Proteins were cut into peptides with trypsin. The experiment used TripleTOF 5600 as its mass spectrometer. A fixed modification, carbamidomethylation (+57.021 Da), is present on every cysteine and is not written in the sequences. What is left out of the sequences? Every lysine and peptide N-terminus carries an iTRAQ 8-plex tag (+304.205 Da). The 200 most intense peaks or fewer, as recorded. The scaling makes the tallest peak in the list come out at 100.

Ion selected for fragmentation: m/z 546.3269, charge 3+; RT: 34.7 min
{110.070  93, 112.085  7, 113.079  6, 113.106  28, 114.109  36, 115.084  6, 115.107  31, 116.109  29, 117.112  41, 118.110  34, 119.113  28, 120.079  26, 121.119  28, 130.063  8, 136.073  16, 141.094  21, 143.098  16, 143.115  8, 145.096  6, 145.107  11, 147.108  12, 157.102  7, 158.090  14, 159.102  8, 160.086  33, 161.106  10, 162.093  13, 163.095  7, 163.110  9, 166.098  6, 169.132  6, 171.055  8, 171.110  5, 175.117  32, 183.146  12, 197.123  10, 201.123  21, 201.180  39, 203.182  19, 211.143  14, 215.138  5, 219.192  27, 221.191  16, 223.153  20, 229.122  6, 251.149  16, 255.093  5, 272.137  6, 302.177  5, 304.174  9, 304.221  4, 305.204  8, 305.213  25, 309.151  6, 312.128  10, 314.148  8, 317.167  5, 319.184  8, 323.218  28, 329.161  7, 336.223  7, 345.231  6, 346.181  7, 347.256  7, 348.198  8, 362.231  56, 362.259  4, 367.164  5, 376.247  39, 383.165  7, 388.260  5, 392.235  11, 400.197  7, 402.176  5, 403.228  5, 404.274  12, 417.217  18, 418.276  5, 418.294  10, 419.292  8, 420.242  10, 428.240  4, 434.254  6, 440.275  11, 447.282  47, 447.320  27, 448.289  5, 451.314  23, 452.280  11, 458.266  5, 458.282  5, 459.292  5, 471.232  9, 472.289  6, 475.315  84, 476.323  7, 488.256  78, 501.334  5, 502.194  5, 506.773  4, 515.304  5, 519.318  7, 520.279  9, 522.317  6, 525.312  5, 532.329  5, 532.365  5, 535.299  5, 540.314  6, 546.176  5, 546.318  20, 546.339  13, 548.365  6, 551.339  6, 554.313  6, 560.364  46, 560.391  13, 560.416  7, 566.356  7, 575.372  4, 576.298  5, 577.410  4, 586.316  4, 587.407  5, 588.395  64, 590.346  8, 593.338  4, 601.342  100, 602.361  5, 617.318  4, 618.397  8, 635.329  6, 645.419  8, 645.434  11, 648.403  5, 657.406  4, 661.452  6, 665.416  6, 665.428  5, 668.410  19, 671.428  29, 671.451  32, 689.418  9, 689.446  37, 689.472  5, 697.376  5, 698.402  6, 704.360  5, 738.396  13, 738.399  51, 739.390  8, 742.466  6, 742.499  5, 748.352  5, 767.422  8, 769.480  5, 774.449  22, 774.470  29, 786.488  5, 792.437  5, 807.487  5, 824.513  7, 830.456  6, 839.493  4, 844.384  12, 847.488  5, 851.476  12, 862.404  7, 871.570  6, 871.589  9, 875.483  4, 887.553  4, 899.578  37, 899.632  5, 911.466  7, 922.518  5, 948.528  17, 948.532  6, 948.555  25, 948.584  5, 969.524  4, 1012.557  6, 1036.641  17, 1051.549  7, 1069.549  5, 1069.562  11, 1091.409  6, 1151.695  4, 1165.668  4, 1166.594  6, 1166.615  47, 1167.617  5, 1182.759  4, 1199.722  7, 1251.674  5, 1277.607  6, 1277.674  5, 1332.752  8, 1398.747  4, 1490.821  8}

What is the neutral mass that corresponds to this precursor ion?
1635.959 Da; that is (m/z − 1.00728) times 3.

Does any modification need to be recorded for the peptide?
No modifications to list.

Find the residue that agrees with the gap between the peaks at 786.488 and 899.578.
The spacing comes out at 113.090. That corresponds to leucine or isoleucine (L/I), residue mass 113.084.

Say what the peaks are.
| m/z | ion |
|---|---|
| 175.117 | y1 |
| 346.181 | y3 |
| 417.217 | y4 |
| 488.256 | y5 |
| 601.342 | y6 |
| 738.399 | y7 |
| 851.476 | y8 |
| 948.528 | y9 |
| 362.231 | b1 |
| 475.315 | b2 |
| 588.395 | b3 |
| 689.446 | b4 |
| 786.488 | b5 |
| 899.578 | b6 |
| 1036.641 | b7 |
| 575.372 | b8++ |
| 158.090 | y1-NH3 |
| 272.137 | y2-NH3 |
| 329.161 | y3-NH3 |
| 400.197 | y4-NH3 |
| 471.232 | y5-NH3 |
| 671.428 | b4-H2O |
| 566.356 | b8-H2O++ |
| 447.320 | a2 |
| 661.452 | a4 |
| 871.589 | a6 |
| 183.146 | internal PL-CO |
| 211.143 | internal PL |
| 215.138 | internal LT |
| 223.153 | internal LH-CO |
| 251.149 | internal LH |
| 348.198 | internal PLH |
| 110.070 | Imm-H |
| 112.085 | Imm-R-NH3 |
| 305.213 | cleaved tag |
| 113.106 | tag reporter |
| 114.109 | tag reporter |
| 115.107 | tag reporter |
| 116.109 | tag reporter |
| 117.112 | tag reporter |
| 118.110 | tag reporter |
| 119.113 | tag reporter |
| 121.119 | tag reporter |
| 476.323 | b2 isotope |

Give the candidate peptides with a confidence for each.
GLLTPLHLAAGNR
How sure: very high
Other candidates: none

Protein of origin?
Ankyrin repeat domain-containing protein 49 (Ankrd49, Q8VE42), residues 172 to 184.

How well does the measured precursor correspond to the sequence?
Referenced to the computed m/z of 546.3315, the error is -8.5 ppm.

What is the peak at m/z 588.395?
At m/z 588.395: b3, corresponding to the first 3 residues (GLL), charge 1+.

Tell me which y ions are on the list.
y1, y3, y4, y5, y6, y7, y8 and y9.